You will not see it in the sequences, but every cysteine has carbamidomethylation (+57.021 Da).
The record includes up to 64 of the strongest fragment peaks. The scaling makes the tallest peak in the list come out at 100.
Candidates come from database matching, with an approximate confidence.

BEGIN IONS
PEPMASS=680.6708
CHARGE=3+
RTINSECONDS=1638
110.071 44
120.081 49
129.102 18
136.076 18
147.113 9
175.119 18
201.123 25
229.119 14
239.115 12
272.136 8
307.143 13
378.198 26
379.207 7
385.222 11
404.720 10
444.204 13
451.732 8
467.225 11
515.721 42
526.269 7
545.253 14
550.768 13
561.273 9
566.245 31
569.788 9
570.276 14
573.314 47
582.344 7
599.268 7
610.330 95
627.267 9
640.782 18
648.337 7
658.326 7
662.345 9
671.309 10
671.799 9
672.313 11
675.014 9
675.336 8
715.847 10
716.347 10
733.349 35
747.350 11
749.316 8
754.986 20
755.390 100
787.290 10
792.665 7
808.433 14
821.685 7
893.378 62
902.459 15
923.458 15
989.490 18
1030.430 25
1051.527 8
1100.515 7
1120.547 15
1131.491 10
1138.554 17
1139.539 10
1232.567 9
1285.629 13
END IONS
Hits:
1) DRLPQPTDQSFPLTHCK (0.99)
Modified residues: only the fixed ones | Calculated mass: 2038.9895 Da | Matched intensity: 53% | Bond coverage: 12 of 16
Matched peaks: 147.11 = y1 | 307.14 = y2 | 444.20 = y3 | 545.25 = y4 | 755.39 = y6 | 378.20 = y6²⁺ | 902.46 = y7 | 451.73 = y7²⁺ | 989.49 = y8 | 1232.57 = y10 | 715.85 = y12²⁺ | 272.14 = b2 | 385.22 = b3 | 610.33 = b5 | 808.43 = b7 | 404.72 = b7²⁺ | 923.46 = b8 | 1051.53 = b9 | 526.27 = b9²⁺ | 1138.55 = b10 | 569.79 = b10²⁺ | 1285.63 = b11 | 129.10 = y1-H2O | 1100.52 = y9-NH3 | 550.77 = y9-NH3²⁺ | 1120.55 = b10-H2O | 561.27 = b10-NH3²⁺ | 239.12 = int TH | 110.07 = imm(H) | 120.08 = imm(F) | 716.35 = y12²⁺ iso1

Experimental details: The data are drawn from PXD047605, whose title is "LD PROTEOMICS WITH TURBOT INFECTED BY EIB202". The sample originates from Scophthalmus maximus. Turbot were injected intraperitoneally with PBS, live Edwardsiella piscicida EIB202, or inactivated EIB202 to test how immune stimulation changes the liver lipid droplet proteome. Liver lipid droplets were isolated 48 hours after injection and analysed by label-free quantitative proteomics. Conditions of this sample: material: liver lipid droplets; time: 48 hours post-injection; treatment: PBS injection (control). Proteolytic enzyme: trypsin. Instrument: Q Exactive HF, HCD.